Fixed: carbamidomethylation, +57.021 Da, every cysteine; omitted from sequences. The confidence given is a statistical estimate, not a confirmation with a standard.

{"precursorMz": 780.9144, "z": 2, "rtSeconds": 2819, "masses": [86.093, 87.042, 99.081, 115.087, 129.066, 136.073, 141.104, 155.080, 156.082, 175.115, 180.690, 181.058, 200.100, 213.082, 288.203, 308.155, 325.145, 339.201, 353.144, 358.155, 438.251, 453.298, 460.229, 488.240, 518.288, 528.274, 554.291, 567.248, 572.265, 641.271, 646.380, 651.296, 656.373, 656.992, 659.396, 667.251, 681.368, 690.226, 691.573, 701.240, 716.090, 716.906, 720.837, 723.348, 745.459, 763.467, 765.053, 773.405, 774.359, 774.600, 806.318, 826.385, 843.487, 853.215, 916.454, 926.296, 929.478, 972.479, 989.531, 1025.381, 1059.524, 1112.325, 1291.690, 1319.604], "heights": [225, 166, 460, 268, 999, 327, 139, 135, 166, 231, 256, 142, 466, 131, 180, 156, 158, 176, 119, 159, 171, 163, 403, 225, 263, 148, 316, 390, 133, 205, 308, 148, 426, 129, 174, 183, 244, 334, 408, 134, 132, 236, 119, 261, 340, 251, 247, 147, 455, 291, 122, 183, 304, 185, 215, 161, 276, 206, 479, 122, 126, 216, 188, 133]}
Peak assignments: y2 +IR (288.20), y4 +ET (518.29), y5 +K (646.38), y6 +V (745.46), y8 +DE (989.53), y12++ (681.37), b2 +GA (129.07), b3 +A (200.10), b7-H2O (554.29)
Possible peptides:
- GAAASTIDEVKETIR, probability 99%
Mods: none | Formula: C65H113N19O25 | Calculated monoisotopic mass: 1559.8155 Da | Intensity explained: 23% | Backbone bonds with an ion: 7 of 14 | Protein match: Succinate--CoA ligase [ADP-forming] subunit beta, mitochondrial (L484_005931, W9R0G6)

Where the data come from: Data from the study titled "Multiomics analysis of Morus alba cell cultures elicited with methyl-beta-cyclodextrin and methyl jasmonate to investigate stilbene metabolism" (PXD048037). Biological source: Morus alba. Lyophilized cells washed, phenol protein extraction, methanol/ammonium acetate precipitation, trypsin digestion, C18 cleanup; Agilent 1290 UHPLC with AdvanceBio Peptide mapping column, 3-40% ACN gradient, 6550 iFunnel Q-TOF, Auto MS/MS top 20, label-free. Experimental condition: material: suspension culture cells; extract: total protein, phenol extraction, tryptic digest; treatment: control (unelicited); time: 72 h. Digestion: trypsin. Spectra from 6550 iFunnel Q-TOF LC/MS, fragmentation method CID.